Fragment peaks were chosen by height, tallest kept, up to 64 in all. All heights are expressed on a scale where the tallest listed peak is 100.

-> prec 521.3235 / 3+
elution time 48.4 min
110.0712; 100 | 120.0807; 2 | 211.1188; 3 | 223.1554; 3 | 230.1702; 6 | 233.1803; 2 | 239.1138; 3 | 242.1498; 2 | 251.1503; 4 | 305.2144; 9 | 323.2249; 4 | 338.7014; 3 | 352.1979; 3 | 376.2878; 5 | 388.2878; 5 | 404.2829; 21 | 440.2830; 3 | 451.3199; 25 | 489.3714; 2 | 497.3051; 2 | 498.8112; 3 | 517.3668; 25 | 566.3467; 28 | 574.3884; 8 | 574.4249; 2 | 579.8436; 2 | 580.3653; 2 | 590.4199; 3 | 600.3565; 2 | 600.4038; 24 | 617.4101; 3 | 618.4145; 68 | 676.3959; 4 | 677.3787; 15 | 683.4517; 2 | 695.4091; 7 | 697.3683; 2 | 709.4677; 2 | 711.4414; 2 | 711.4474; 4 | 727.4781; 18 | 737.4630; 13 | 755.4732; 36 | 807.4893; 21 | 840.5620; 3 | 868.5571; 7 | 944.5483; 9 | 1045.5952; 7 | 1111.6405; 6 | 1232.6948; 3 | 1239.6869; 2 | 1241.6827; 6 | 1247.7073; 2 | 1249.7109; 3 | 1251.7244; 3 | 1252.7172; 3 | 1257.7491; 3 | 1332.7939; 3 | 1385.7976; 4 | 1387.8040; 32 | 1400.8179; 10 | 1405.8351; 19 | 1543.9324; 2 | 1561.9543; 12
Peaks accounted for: y1 451.3199, y2 566.3467, y4 807.4893, y5 944.5483, y6 1045.5952, y7++ 579.8436, b1 404.2829, b2 517.3668, b3 618.4145, b4 755.4732, b5 868.5571, b6++ 498.8112, b7 1111.6405, y3-H2O 676.3959, y3-NH3 677.3787, y3-H2O++ 338.7014, b3-H2O 600.4038, b4-H2O 737.4630, a1 376.2878, a2 489.3714, a3 590.4199, a4 727.4781, a5 840.5620, prec 1561.9543, int TH-CO 211.1188, int HL-CO 223.1554, int TH 239.1138, int LQ 242.1498, int HL 251.1503, int ITH 352.1979, Imm-H 110.0712, intact tag 305.2144
Best candidate: [TMTpro]-VITHLQDK[TMTpro] (firm, 99%)
Calculated mass: 1560.9485 Da
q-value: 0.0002
Protein's organism: Rattus norvegicus
Stretches of unproven order: none

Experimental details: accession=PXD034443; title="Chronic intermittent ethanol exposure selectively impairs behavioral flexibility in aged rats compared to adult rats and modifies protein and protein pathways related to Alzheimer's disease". Sample origin: Rattus norvegicus. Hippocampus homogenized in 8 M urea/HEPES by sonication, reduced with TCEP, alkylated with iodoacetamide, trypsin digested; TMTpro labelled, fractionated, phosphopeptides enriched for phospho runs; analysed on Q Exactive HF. The sample: material: hippocampus; time: young adult (8 weeks old at start); tmt mix: ethanol gavage and water gavage rats; fraction: 10. The sample was digested using trypsin. Data were collected on Q Exactive HF.